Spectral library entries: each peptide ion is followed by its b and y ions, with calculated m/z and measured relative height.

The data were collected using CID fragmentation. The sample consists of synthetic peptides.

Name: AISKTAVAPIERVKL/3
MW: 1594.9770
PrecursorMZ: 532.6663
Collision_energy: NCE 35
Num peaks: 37
185.128 5 b2+
251.155 2 b5++
258.187 3 y4++
260.197 3 y2+
272.160 4 b3+
286.674 2 b6++
322.708 4 y5++
336.208 3 b7++
359.265 3 y3+
371.727 10 b8++
379.250 2 y6++
400.255 5 b4+
420.253 6 b9++
427.777 89 y7++
463.295 21 y8++
476.795 10 b10++
501.303 9 b5+
512.829 19 y9++
515.366 26 y4+
541.316 2 b11++
548.348 7 y10++
572.340 7 b6+
598.872 24 y11++
619.367 10 b12++
644.409 24 y5+
662.919 12 y12++
668.901 14 b13++
671.409 24 b7+
706.435 100 y13++
732.948 63 b14++
742.446 56 b8+
757.493 14 y6+
762.977 2 y14++
839.499 1 b9+
854.546 43 y7+
925.583 6 y8+
952.583 1 b10+

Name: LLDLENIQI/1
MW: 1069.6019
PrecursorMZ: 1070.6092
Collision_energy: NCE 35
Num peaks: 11
342.202 3 b3+
373.245 2 y3+
487.287 2 y4+
584.329 6 b5+
616.330 2 y5+
698.372 20 b6+
729.414 3 y6+
811.456 100 b7+
844.441 3 y7+
939.515 51 b8+
957.525 5 y8+

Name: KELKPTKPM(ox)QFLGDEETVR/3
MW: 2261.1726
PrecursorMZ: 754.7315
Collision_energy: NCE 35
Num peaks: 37
258.145 3 b2+
371.229 8 b3+
375.235 3 y3+
459.730 4 y8++
499.324 16 b4+
504.278 6 y4+
535.307 2 b9++
596.377 2 b5+
597.293 2 y10++
599.337 3 b10++
633.320 23 y5+
670.811 2 y11++
672.871 17 b11++
697.424 13 b6+
719.338 27 y12++
729.413 10 b12++
748.347 6 y6+
757.924 2 b13++
783.385 10 y13++
805.369 27 y7+
815.437 12 b14++
825.519 9 b7+
833.909 6 y14++
879.958 2 b15++
882.435 100 y15++
918.453 15 y8+
922.572 1 b8+
944.480 5 b16++
946.483 17 y16++
995.004 5 b17++
1003.025 52 y17++
1044.538 4 b18++
1065.521 8 y9+
1067.546 20 y18++
1069.607 3 b9+
1193.580 3 y10+
1437.668 6 y12+

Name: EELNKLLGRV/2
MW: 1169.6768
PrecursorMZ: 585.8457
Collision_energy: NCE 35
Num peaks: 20
259.092 9 b2+
274.187 2 y2+
331.209 40 y3+
343.240 19 y6++
372.177 5 b3+
400.261 9 y7++
420.745 2 b7++
444.293 64 y4+
449.256 3 b8++
456.803 50 y8++
486.219 16 b4+
521.324 84 y9++
527.306 83 b9++
557.377 100 y5+
614.314 5 b5+
685.472 22 y6+
727.398 10 b6+
799.515 21 y7+
840.483 10 b7+
912.599 9 y8+

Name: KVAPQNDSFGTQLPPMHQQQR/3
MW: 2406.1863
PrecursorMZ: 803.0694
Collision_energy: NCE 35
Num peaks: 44
299.208 9 b3+
377.198 1 b7++
396.261 4 b4+
414.201 3 y6++
431.236 5 y3+
462.727 6 y7++
494.248 5 b9++
511.253 61 y8++
522.759 7 b10++
524.319 4 b5+
559.295 10 y4+
567.795 6 y9++
573.283 8 b11++
631.825 2 y10++
637.312 14 b12++
638.362 10 b6+
682.349 5 y11++
693.854 20 b13++
696.354 14 y5+
710.859 8 y12++
742.381 8 b14++
753.389 11 b7+
784.394 13 y13++
790.907 14 b15++
827.394 7 y6+
840.421 3 b8+
885.423 3 y15++
924.447 23 y7+
942.445 6 y16++
987.489 6 b9+
988.986 3 b18++
1006.474 3 y17++
1021.500 100 y8+
1044.511 6 b10+
1053.015 3 b19++
1055.000 58 y18++
1090.519 23 y19++
1117.045 7 b20++
1134.584 6 y9+
1140.053 18 y20++
1145.559 5 b11+
1273.617 7 b12+
1363.690 2 y11+
1386.701 22 b13+

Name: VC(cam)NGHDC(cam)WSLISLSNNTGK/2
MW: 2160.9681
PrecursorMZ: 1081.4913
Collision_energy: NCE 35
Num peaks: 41
419.225 3 y4+
467.254 2 y9++
533.268 9 y5+
567.312 3 y11++
568.230 9 b5+
615.245 2 b10++
620.300 38 y6+
671.787 1 b11++
683.257 18 b6+
715.303 3 b12++
733.384 16 y7+
740.367 1 y13++
815.361 2 b14++
820.416 100 y8+
843.287 12 b7+
866.410 7 y15++
872.383 1 b15++
894.920 9 y16++
933.500 35 y9+
951.942 23 y17++
979.928 3 b17++
1008.439 6 b18++
1029.367 30 b8+
1031.957 13 y18++
1046.584 22 y10+
1116.399 14 b9+
1133.616 33 y11+
1229.483 29 b10+
1319.695 15 y12+
1342.567 91 b11+
1429.599 12 b12+
1479.726 24 y13+
1542.683 20 b13+
1594.753 16 y14+
1629.715 8 b14+
1731.812 6 y15+
1743.758 5 b15+
1788.833 3 y16+
1857.801 4 b16+
1902.876 2 y17+
1958.848 2 b17+

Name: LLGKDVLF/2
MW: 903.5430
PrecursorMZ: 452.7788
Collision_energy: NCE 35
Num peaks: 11
166.086 26 y1+
227.175 29 b2+
279.170 5 y2+
370.239 7 b7++
396.237 3 y7++
527.319 2 b5+
621.361 1 y5+
626.387 9 b6+
678.382 100 y6+
739.471 59 b7+
791.466 6 y7+

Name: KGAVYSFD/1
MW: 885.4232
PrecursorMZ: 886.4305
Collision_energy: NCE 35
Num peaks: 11
257.161 1 b3+
281.113 2 y2+
356.229 19 b4+
368.145 2 y3+
519.293 42 b5+
531.209 8 y4+
606.325 27 b6+
630.277 4 y5+
701.314 1 y6+
753.393 100 b7+
758.336 5 y7+

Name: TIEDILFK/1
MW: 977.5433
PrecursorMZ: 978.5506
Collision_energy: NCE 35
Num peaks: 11
294.181 25 y2+
344.182 12 b3+
407.265 98 y3+
459.209 70 b4+
520.349 91 y4+
572.293 100 b5+
635.376 68 y5+
685.377 79 b6+
764.419 60 y6+
832.445 51 b7+
877.503 7 y7+

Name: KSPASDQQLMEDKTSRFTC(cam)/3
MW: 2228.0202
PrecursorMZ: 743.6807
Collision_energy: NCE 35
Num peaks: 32
280.096 1 y2+
450.224 6 y7++
507.737 2 y8++
572.259 2 y9++
583.266 2 y4+
586.283 3 b6+
637.779 2 y10++
665.801 6 b12++
670.298 7 y5+
694.321 2 y11++
714.342 3 b7+
729.848 2 b13++
758.350 1 y12++
771.345 14 y6+
780.372 2 b14++
822.379 10 y13++
823.888 5 b15++
842.400 2 b8+
879.893 6 y14++
899.440 5 y7+
901.939 2 b16++
923.409 20 y15++
955.484 2 b9+
958.927 4 y16++
975.473 4 b17++
1007.454 100 y17++
1014.467 3 y8+
1086.525 2 b10+
1143.510 3 y9+
1215.567 1 b11+
1274.550 2 y10+
1330.594 2 b12+

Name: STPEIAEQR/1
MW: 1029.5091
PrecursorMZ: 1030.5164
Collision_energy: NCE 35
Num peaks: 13
286.140 1 b3+
303.178 23 y2+
415.182 5 b4+
432.220 2 y3+
503.257 10 y4+
528.266 3 b5+
599.304 11 b6+
616.341 100 y5+
728.346 6 b7+
745.384 3 y6+
842.437 41 y7+
856.405 1 b8+
943.484 5 y8+